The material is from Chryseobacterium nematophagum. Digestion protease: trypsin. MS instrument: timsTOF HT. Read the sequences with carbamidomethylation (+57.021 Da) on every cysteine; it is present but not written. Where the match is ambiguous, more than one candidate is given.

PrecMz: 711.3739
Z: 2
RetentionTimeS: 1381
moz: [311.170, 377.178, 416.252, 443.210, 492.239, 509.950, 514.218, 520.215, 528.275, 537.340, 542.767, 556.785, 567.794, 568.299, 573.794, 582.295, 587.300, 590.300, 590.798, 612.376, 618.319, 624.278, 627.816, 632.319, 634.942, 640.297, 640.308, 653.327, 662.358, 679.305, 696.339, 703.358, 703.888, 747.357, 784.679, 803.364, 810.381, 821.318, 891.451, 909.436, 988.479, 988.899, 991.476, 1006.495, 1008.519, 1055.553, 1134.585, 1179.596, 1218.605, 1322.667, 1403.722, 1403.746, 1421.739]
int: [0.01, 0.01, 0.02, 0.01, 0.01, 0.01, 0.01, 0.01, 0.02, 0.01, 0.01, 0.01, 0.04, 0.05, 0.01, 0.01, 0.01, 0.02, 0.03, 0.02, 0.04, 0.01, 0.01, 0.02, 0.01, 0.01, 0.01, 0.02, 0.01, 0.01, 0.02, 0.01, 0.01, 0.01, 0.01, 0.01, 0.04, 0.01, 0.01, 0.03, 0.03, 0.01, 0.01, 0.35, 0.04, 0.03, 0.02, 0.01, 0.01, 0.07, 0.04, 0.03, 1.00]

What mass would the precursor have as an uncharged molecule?
It is 1420.733 Da, since (m/z − 1.00728) × 2 gives that value.

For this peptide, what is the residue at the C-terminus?
Residue: lysine (K).

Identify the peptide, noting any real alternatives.
VSTKPVNNSQYGK [firm, 99%]

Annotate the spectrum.
311.170 internal PVN
416.252 b4
528.275 b10 2+
567.794 y10 2+
568.299 y10 2+ 13C
582.295 y5
612.376 b6
618.319 y11 2+
640.308 internal PVNNSQ
653.327 y12-NH3 2+
679.305 y6-NH3
696.339 y6
810.381 y7
909.436 y8
988.479 y9-H2O
1006.495 y9
1055.553 b10
1134.585 y10
1218.605 b11
1322.667 y12
1421.739 precursor

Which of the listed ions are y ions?
y5, y6, y7, y8, y9, y10, y11 and y12.

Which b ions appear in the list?
b4, b6, b10 and b11.

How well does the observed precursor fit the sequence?
Since the calculated m/z is 711.3728, the error works out to +1.5 ppm.

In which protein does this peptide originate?
LysM peptidoglycan-binding domain-containing protein (D1631_01770, A0A3M7TBZ6), residues 66 to 78; number of other genes with the same peptide: 1.